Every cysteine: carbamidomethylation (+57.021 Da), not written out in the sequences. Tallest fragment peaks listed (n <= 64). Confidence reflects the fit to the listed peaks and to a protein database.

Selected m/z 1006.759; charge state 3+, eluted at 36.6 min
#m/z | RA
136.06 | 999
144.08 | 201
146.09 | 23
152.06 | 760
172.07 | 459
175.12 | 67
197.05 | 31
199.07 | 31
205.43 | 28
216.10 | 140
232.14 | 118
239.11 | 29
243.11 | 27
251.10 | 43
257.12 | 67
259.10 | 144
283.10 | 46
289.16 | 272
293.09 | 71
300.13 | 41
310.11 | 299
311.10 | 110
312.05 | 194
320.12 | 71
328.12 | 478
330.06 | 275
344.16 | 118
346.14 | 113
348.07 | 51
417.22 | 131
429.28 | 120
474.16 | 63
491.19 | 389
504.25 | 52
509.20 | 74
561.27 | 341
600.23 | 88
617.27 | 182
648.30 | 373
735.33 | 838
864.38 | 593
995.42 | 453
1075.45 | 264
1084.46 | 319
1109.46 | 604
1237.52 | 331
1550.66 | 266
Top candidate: [Carbamyl]-QSSYSQQPYNNQGQQQNMESSGSQGGR
Assignment confidence: high, 90%
PTMs: carbamylation on the N-terminus | Elemental formula: C118H180N42O50S | Explained intensity: 66% | Source protein: TATA-binding protein-associated factor 2N (TAF15, Q92804) | Residues: 75-101 | Species: Homo sapiens
Annotated peaks:
735.33	y8
1109.46	y11
864.38	y9
328.12	b3-18
172.07	b1
995.42	y10
491.19	b4-18
648.30	y7
561.27	y6
1237.52	y12
289.16	y3
1550.66	y15
1075.45	y20-17^2
144.08	a1
617.27	internal PYNNQ
259.10	b2
216.10	internal SQ
417.22	y4
344.16	internal SQQ
232.14	y2
346.14	b3
509.20	b4
257.12	internal QQ
175.12	y1
504.25	y5
251.10	internal SY
300.13	internal NQG

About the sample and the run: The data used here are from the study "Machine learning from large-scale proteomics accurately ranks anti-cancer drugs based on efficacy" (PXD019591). Sample origin: Homo sapiens. Experimental condition: material: cancer cell line. The peptides result from digestion with trypsin. What were the spectra measured on? Q Exactive Plus.